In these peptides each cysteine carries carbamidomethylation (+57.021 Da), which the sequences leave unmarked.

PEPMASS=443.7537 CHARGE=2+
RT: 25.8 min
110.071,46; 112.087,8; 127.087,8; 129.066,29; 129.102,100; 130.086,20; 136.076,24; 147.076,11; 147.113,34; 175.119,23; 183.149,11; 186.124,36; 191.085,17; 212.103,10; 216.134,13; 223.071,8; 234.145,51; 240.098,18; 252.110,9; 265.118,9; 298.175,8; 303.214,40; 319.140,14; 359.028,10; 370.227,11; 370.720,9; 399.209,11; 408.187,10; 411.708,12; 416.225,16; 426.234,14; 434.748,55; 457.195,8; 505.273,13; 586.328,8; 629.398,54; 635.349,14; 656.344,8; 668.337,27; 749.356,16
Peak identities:
147.113  y1 +K
234.145  y2 +S
629.398  y6
129.102  y1-18
130.086  y1-17
216.134  y2-18
370.227  y7-18^2
370.720  y7-17^2
240.098  b2-18
635.349  b6-18
434.748  parent-18^2
298.175  internal-PIS
Leading candidate: EQGKPISK (probable, 90%)
Mods: none; Elemental formula: C38H67N11O13; Cleavages seen: 3 of 7

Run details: Peptides were produced with trypsin as the protease. The measurements used Orbitrap Exploris 480 as the mass spectrometer and HCD for fragmentation.